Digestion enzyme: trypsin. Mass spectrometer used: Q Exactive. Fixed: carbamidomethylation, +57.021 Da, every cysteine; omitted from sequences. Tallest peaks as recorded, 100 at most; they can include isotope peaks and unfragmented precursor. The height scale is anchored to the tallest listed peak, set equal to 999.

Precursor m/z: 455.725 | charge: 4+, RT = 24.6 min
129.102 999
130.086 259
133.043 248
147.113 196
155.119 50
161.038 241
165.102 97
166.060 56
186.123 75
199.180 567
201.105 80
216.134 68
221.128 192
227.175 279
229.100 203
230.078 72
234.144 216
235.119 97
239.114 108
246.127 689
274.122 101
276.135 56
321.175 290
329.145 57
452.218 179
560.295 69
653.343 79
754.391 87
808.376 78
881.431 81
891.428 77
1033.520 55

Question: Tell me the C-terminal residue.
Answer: Lysine (K).

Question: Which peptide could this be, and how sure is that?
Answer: CIFQHTPKDQLMSSK (confidence 0.99)

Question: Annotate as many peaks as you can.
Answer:
129.102	y1-H2O
130.086	y1-NH3
133.043	a1
147.113	y1
216.134	y2-H2O
234.144	y2
246.127	a2
274.122	b2
321.175	y3
452.218	y4
808.376	y7
1033.520	y9